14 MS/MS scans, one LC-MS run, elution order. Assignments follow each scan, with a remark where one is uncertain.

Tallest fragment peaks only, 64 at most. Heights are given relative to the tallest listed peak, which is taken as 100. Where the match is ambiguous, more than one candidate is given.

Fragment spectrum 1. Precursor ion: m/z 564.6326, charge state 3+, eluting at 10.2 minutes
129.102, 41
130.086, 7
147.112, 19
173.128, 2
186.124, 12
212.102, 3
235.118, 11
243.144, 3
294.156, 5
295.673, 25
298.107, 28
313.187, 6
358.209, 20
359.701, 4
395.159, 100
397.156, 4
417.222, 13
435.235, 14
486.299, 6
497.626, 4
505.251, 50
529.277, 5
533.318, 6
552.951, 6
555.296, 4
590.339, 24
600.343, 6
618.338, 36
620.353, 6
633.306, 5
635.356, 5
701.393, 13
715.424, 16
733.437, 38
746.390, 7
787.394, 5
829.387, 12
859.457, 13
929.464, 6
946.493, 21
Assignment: [Carbamidomethyl]-VHGPGIQSGTTNKPNK [likely, 70%]
Precursor neutral mass: 1690.876 Da
What each peak is: 505.251: b5; 129.102: a1; 618.338: b6; 590.339: a6; 946.493: y9; 358.209: y3; 147.112: y1; 417.222: b8^2+; 701.393: y6; 859.457: y8; 130.086: y1-17; 746.390: b7; 600.343: y5; 486.299: y4; 929.464: y9-17; 294.156: b2; 243.144: y2-18; 212.102: int(PN)

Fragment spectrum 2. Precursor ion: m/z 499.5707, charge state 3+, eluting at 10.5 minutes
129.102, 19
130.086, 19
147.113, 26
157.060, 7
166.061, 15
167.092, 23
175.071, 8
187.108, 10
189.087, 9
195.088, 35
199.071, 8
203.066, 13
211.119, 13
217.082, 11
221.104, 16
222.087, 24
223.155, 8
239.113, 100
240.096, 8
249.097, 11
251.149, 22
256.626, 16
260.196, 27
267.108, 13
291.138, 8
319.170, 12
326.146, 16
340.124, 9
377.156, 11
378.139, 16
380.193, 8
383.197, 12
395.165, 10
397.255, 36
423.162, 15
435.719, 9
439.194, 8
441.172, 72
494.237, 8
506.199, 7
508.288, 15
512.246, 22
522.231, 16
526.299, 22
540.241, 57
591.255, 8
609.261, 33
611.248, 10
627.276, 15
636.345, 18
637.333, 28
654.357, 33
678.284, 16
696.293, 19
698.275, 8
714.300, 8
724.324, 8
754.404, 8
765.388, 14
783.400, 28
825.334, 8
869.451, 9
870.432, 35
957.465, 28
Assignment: THSDVSSEQQ[Deamidated]HLK [probable, 95%]
Molecular formula: C61H97N19O25
Backbone bonds with an ion: 11 of 12
Precursor neutral mass: 1495.690 Da
What each peak is: 239.113: b2; 441.172: b4; 540.241: b5; 397.255: y3; 870.432: y7; 654.357: y5; 609.261: b6-18; 783.400: y6; 637.333: y5-17; 957.465: y8; 260.196: y2; 147.113: y1; 251.149: int(HL); 512.246: a5; 526.299: y4; 129.102: y1-18; 696.293: b7-18; 130.086: y1-17; 326.146: b3; 522.231: b5-18; 221.104: b2-18; 508.288: y4-18; 627.276: b6; 423.162: b4-18; 765.388: y6-18; 203.066: int(SD); 211.119: a2; 267.108: int(Q[Deamidated]H); 319.170: y5-17^2+; 383.197: y6-18^2+; 217.082: int(SE); 395.165: int(QQ[Deamidated]H); 187.108: int(VS); 435.719: y7^2+; 189.087: int(SE-28); 340.124: int(HSD); 380.193: int(Q[Deamidated]HL); 439.194: int(HSDV); 199.071: int(SE-18); 223.155: int(HL-28); 175.071: int(SS); 714.300: b7; 825.334: b8-18; 157.060: int(SS-18)

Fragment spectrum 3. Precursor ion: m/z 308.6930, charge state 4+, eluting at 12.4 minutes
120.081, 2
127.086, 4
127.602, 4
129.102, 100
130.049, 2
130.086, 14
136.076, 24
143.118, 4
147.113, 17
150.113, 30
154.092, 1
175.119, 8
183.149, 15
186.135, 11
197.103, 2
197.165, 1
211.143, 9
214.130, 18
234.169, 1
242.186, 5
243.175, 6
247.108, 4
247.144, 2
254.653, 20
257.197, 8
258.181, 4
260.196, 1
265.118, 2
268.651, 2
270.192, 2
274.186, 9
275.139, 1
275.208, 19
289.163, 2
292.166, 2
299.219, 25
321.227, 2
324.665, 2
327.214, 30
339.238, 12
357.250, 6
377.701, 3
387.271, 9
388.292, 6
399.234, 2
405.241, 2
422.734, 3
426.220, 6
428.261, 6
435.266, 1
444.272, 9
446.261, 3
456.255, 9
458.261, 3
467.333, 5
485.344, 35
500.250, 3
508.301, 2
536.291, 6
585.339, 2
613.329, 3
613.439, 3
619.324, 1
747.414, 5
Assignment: [Carbamidomethyl]-RLEYKPIKK [probable, 85%]
Molecular formula: C57H98N16O14
Backbone bonds with an ion: 8 of 8
Precursor neutral mass: 1230.743 Da
What each peak is: 129.102: y1-18; 485.344: y4; 327.214: b2; 299.219: a2; 136.076: immonium Y; 275.208: y2; 214.130: b1; 147.113: y1; 183.149: int(PI-28); 130.086: y1-17; 339.238: int(KPI); 186.135: a1; 211.143: int(PI); 456.255: b3; 444.272: y7-18^2+; 257.197: y2-18; 428.261: a3; 388.292: y3; 243.175: y4^2+; 242.186: int(IK); 467.333: y4-18; 747.414: b5; 258.181: y2-17; 613.439: y5; 422.734: b6^2+; 292.166: int(YK); 619.324: b4

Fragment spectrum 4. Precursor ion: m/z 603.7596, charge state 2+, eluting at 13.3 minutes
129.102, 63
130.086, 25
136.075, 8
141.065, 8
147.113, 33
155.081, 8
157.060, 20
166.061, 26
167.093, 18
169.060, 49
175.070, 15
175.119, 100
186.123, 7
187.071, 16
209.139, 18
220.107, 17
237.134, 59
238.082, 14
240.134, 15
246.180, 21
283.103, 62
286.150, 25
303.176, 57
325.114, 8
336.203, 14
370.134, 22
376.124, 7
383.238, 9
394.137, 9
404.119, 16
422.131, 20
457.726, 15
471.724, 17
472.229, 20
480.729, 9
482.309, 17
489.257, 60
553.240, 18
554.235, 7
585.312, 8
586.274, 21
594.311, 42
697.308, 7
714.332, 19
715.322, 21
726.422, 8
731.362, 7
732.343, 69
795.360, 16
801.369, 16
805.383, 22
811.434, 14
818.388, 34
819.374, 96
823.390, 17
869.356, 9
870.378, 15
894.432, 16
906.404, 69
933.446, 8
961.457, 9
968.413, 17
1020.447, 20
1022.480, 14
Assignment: EGNSSQ[Deamidated]NWQR [possible, 55%]; or EGNSSQN[Deamidated]WQR [possible, 45%]
Precursor neutral mass: 1205.505 Da
What each peak is (best match): 175.119: y1; 819.374: y6; 906.404: y7; 732.343: y5; 283.103: b3-18; 489.257: y3; 303.176: y2; 169.060: b2-18; 286.150: y2-17; 370.134: b4-18; 586.274: y4-17; 715.322: y5-17; 1020.447: y8; 472.229: y3-17; 157.060: int(SS-18); 187.071: b2; 801.369: y6-18; 175.070: int(SS)

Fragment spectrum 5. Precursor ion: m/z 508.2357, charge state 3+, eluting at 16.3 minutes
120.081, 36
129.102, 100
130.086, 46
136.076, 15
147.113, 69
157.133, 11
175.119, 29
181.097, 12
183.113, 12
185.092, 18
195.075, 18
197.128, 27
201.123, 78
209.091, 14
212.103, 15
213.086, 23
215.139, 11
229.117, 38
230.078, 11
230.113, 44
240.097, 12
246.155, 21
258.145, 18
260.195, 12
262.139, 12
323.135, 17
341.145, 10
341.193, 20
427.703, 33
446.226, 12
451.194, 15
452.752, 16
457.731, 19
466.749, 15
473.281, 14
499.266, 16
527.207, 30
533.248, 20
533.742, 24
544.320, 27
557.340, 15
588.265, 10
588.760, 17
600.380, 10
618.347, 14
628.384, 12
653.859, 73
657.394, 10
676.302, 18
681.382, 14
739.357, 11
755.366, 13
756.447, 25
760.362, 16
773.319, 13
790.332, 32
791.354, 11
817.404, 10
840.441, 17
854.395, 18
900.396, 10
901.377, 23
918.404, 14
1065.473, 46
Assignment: VETQFQNGH[Carbamidomethyl]YDK [likely, 70%]
Precursor neutral mass: 1521.685 Da
What each peak is: 129.102: y1-18; 201.123: a2; 147.113: y1; 1065.473: y8; 130.086: y1-17; 229.117: b2; 120.081: immonium F; 901.377: y7-17; 676.302: y5; 588.760: y9-17^2+; 451.194: y7-17^2+; 136.076: immonium Y; 918.404: y7; 773.319: y6-17; 262.139: y2; 900.396: y7-18; 588.265: b5-17

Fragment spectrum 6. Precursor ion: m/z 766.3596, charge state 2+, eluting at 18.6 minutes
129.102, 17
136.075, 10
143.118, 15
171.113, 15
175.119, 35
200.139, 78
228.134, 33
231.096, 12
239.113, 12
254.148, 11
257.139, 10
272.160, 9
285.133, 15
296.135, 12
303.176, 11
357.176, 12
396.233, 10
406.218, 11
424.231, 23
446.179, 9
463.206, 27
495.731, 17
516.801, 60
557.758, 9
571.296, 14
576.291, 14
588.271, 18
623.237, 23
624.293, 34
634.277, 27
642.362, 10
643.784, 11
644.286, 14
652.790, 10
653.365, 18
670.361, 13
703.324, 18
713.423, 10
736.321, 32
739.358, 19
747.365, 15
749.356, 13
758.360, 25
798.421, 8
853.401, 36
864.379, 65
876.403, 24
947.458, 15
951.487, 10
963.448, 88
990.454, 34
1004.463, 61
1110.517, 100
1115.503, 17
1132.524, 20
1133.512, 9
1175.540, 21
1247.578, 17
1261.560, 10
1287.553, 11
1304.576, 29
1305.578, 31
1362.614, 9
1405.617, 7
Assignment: [Carbamidomethyl]-AVEGQHNYLC[Carbamidomethyl]AGR [likely, 70%]
Precursor neutral mass: 1530.705 Da
What each peak is: 200.139: a2; 853.401: y7; 175.119: y1; 990.454: y8; 228.134: b2; 1305.578: y11 M+1; 1304.576: y11; 463.206: y4; 1175.540: y10; 739.358: y6; 588.271: y10^2+; 495.731: y8^2+; 644.286: y11-18^2+ M+1; 576.291: y5; 357.176: b3; 303.176: y3; 643.784: y11-18^2+; 1287.553: y11-17; 652.790: y11^2+; 136.075: immonium Y; 446.179: y4-17

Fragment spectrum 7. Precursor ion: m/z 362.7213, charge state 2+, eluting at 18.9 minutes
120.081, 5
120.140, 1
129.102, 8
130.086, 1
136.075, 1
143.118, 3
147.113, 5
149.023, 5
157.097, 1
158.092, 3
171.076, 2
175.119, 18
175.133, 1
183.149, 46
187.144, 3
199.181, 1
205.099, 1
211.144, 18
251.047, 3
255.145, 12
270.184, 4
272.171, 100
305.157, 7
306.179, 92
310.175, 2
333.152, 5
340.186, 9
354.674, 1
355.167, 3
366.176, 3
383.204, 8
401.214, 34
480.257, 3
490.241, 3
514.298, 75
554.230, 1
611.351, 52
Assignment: LPGVNPK [likely, 70%]
Precursor neutral mass: 723.428 Da
What each peak is: 306.179: y6^2+; 514.298: y5; 611.351: y6; 183.149: a2; 211.144: b2; 129.102: y1-18; 147.113: y1; 157.097: int(GV); 130.086: y1-17

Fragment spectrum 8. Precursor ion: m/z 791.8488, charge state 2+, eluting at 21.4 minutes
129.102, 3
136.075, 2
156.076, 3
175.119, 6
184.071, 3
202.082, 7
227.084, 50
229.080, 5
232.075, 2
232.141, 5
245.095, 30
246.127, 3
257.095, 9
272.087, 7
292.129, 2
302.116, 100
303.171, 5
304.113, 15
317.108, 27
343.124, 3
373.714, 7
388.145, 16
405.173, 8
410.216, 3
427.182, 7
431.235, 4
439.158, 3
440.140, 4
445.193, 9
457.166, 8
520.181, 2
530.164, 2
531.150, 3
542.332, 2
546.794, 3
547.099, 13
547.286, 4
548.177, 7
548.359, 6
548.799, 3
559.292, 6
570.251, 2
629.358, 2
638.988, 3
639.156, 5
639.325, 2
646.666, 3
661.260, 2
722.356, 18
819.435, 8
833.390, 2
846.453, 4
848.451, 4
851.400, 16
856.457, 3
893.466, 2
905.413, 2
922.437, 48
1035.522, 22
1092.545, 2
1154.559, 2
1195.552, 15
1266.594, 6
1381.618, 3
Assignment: [Carbamidomethyl]-SGDAC[Carbamidomethyl]IAEYQQAGR [likely, 70%]
Precursor neutral mass: 1581.683 Da
What each peak is: 922.437: y8; 317.108: b3; 1035.522: y9; 722.356: y6; 851.400: y7; 388.145: b4; 1195.552: y10; 548.177: b5; 202.082: b2; 1266.594: y11; 559.292: y5; 175.119: y1; 232.141: y2; 431.235: y4; 184.071: b2-18; 1381.618: y12; 136.075: immonium Y; 661.260: b6; 905.413: y8-17; 520.181: a5; 530.164: b5-18; 833.390: y7-18

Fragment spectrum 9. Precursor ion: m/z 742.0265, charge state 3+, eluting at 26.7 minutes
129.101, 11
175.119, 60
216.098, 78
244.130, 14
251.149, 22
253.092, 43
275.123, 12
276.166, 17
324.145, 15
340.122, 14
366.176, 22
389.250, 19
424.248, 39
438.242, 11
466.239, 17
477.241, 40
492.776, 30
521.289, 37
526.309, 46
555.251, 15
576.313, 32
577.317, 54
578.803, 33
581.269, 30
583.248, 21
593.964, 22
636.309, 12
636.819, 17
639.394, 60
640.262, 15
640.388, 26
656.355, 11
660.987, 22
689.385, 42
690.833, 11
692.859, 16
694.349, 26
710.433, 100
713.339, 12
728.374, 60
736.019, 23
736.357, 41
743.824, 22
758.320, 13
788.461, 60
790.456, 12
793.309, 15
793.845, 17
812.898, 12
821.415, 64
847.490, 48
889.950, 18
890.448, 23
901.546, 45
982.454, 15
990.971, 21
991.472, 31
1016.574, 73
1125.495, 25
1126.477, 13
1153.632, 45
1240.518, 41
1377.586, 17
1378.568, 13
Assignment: SGVSDHWALDDH[Carbamidomethyl]HALHLTR [possible, 45%]; or SGVSDHWALDD[Carbamidomethyl]HHALHLTR [unlikely, 20%]; or SGVSDHWALD[Carbamidomethyl]DHHALHLTR [unlikely, 10%]
Precursor neutral mass: 2223.058 Da
What each peak is (best match): 710.433: y6; 821.415: y13^2+; 728.374: y12^2+; 175.119: y1; 639.394: y5; 847.490: y7; 526.309: y4; 253.092: int(DH); 736.357: prec-17^3+; 424.248: y7^2+; 521.289: y8^2+; 578.803: y9^2+; 991.472: y16^2+ M+1; 736.019: prec-18^3+; 890.448: y14^2+ M+1; 660.987: y16^3+; 251.149: int(LH); 583.248: b6; 990.971: y16^2+; 389.250: y3; 889.950: y14^2+; 276.166: y2; 1377.586: b12; 692.859: y11^2+; 555.251: a6; 982.454: y16-17^2+; 324.145: int(HW); 244.130: b3; 636.309: y10^2+; 812.898: y13-17^2+

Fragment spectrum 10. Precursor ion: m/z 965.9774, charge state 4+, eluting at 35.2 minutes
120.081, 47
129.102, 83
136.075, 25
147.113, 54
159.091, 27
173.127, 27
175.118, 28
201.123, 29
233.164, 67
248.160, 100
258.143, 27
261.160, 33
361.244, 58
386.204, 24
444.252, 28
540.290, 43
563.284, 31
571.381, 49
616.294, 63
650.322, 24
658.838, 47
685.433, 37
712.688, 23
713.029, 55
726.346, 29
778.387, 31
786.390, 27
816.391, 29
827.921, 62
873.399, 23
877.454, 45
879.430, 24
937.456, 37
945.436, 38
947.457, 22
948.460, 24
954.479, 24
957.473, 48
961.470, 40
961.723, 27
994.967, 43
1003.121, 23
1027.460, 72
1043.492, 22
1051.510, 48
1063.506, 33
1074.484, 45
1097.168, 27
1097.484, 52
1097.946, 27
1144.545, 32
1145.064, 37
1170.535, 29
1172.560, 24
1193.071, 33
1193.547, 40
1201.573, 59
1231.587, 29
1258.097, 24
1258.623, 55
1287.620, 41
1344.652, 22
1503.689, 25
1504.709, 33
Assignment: none found
Precursor neutral mass: 3859.880 Da

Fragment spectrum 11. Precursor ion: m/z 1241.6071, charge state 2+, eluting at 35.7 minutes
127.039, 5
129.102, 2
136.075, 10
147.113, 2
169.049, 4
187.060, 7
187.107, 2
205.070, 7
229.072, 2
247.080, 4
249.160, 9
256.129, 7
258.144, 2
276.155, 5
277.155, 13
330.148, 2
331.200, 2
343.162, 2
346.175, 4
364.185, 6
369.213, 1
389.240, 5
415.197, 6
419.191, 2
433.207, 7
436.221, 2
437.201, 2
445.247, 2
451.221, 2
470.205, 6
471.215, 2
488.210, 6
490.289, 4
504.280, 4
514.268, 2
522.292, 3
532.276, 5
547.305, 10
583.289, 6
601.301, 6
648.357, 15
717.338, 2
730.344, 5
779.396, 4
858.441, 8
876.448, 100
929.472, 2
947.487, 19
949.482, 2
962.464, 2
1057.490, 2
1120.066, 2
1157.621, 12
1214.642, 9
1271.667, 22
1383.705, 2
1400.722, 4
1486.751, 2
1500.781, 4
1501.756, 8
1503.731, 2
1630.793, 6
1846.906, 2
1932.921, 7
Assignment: YLSSVSSQETQ[Deamidated]GGPLAPMTGTIEK [confident, 99%]
Molecular formula: C106H172N26O40S
Backbone bonds with an ion: 19 of 23
Precursor neutral mass: 2481.200 Da
What each peak is: 876.448: y8; 1271.667: y13; 947.487: y9; 648.357: y6; 277.155: b2; 1157.621: y11; 136.075: immonium Y; 547.305: y5; 1214.642: y12; 249.160: a2; 1501.756: y15; 858.441: y8-18; 433.207: b4-18; 1932.921: y19; 601.301: int(PMTGTI); 364.185: b3; 1630.793: y16; 532.276: b5-18; 389.240: y3; 276.155: y2; 346.175: b3-18; 490.289: y4; 1400.722: y14; 779.396: y7; 258.144: y2-18; 147.113: y1; 929.472: y9-18; 451.221: b4; 330.148: int(PMT); 129.102: y1-18; 187.107: int(SV)

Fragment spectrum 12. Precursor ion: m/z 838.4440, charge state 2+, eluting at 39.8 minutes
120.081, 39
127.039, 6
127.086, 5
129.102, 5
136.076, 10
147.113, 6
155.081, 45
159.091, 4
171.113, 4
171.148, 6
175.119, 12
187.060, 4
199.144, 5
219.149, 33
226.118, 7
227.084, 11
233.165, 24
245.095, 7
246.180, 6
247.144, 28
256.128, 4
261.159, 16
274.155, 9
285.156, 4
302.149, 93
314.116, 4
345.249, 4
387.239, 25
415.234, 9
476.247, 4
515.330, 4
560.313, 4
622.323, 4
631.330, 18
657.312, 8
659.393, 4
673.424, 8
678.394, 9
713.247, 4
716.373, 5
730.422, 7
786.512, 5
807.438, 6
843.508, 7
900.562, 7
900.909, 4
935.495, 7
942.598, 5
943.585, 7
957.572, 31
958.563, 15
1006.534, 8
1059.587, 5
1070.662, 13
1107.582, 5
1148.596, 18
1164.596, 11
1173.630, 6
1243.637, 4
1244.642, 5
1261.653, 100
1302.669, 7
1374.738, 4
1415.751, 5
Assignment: PGFLPGTAQEYGGIIR [confident, 99%]
Molecular formula: C77H118N20O22
Backbone bonds with an ion: 11 of 15
Precursor neutral mass: 1674.873 Da
What each peak is: 1261.653: y12; 302.149: b3; 155.081: b2; 120.081: immonium F; 387.239: a4; 233.165: int(FL-28); 631.330: y12^2+; 261.159: int(FL); 175.119: y1; 1164.596: y11; 136.076: immonium Y; 274.155: a3; 415.234: b4; 678.394: y6; 1006.534: y9; 935.495: y8; 807.438: y7; 1244.642: y12-18 M+1; 1107.582: y10; 127.086: a2; 515.330: y5; 171.113: int(GI); 256.128: int(PGT); 622.323: y12-18^2+; 1374.738: y13; 1243.637: y12-18

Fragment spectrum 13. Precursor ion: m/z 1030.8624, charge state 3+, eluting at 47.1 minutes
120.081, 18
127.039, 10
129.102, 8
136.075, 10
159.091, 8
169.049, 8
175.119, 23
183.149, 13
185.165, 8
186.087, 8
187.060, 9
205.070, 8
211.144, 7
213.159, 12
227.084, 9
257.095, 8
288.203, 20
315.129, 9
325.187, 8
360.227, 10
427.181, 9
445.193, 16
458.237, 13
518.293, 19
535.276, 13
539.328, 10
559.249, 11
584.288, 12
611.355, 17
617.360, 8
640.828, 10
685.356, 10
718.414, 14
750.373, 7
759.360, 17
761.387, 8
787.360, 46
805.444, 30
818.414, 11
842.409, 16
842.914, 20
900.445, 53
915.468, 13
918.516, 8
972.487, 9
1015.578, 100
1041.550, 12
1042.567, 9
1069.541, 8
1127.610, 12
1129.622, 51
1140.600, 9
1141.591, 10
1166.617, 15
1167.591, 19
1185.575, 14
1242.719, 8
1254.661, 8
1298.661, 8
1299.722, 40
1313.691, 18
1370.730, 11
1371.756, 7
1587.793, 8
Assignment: SFLGLTC[Carbamidomethyl]LM[Oxidation]QISTRTEDFIIDTLELR via the M+2 peak [possible, 45%]
Precursor neutral mass: 3089.565 Da (M+2 peak)
What each peak is: 175.119: y1; 288.203: y2; 518.293: b5; 120.081: immonium F

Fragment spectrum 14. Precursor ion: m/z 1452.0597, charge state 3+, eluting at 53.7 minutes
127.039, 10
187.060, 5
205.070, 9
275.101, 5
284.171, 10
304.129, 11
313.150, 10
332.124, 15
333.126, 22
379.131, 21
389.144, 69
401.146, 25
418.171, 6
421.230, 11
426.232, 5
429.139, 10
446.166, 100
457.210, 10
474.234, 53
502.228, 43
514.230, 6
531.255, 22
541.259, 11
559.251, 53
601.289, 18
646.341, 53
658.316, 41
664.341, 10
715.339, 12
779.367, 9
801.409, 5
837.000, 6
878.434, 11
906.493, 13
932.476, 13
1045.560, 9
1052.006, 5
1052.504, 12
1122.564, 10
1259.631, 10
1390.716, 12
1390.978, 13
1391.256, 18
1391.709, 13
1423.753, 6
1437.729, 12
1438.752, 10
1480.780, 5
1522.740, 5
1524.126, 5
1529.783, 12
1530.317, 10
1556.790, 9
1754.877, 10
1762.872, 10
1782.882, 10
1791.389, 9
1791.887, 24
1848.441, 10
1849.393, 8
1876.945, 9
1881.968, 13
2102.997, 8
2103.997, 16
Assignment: QYNIVGLHTNIDFLLNLSGHPEFEAGNVHTDFIPQHHK via the M+2 peak [probable, 85%]
Molecular formula: C198H291N55O57
Backbone bonds with an ion: 9 of 37
Precursor neutral mass: 4353.157 Da (M+2 peak)
What each peak is: 389.144: b3-17; 646.341: y5; 502.228: b4-17; 658.316: b6-17; 601.289: b5-17; 2103.997: y18 M+1; 906.493: y7; 1052.504: y18^2+ M+1; 1529.783: y13; 421.230: y3; 284.171: y2; 1259.631: y10; 1122.564: y9; 1782.882: y31^2+; 2102.997: y18; 1052.006: y18^2+; 275.101: b2-17

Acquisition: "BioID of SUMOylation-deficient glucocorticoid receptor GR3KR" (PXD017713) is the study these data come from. Sample source (organism): Homo sapiens. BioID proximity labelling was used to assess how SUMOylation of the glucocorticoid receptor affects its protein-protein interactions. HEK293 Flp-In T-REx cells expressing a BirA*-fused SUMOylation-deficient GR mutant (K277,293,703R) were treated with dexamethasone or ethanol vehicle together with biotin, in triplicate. Recorded for this sample: strain: Flp-In 293 T-REx; material: cells; genotype: BirA*-GR3KR SUMOylation-deficient glucocorticoid receptor (K277,293,703R), tetracycline-inducible; treatment: vehicle (ethanol); time: 6 h; extract: Strep-Tactin biotin pull-down. Enzyme used for proteolysis: trypsin. Instrument = LTQ Orbitrap Elite; fragmentation = HCD.